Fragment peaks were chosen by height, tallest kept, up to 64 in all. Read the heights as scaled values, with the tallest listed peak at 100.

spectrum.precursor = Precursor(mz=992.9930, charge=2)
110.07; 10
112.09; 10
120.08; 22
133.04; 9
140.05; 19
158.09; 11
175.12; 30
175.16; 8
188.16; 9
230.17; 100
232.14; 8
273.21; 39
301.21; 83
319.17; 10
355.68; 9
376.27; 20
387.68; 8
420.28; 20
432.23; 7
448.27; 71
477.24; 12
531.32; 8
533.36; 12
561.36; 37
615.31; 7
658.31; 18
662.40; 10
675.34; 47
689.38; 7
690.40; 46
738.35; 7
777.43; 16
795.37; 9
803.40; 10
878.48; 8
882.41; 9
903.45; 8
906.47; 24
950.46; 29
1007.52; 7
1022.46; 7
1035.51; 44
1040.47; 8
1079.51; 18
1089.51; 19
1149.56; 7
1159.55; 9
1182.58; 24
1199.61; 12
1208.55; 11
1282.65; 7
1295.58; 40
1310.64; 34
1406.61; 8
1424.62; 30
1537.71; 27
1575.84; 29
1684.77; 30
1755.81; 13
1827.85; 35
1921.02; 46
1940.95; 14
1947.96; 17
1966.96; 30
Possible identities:
1) (tmt)-AFLESEEFQPTGSTGR: secure
Elemental formula: C84[13C]4H134N21[15N]O30
Error: -1.3 ppm
Matched intensity: 70%
Backbone bonds with an ion: 12 of 15
Matched peaks: 112.09 = R-NH3 immonium; 120.08 = F immonium; 158.09 = y1-NH3+; 175.12 = y1+; 230.17 = tag ion; 232.14 = y2+; 273.21 = a1+; 301.21 = b1+; 420.28 = a2+; 448.27 = b2+; 477.24 = y5+; 533.36 = a3+; 561.36 = b3+; 658.31 = y7-NH3+; 662.40 = a4+; 675.34 = y7+; 690.40 = b4+; 777.43 = b5+; 803.40 = y8+; 878.48 = a6+; 906.47 = b6+; 950.46 = y9+; 1007.52 = a7+; 1035.51 = b7+; 1079.51 = y10+; 1182.58 = b8+; 1208.55 = y11+; 1282.65 = a9+; 1295.58 = y12+; 1310.64 = b9+; 1406.61 = y13-H2O+; 1424.62 = y13+; 1537.71 = y14+; 1684.77 = y15+

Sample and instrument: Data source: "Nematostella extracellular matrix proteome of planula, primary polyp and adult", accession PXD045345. Sample species: Nematostella vectensis. Sample details: material: decellularized mesoglea (extracellular matrix). The proteins underwent trypsin digestion. Spectra from Q Exactive.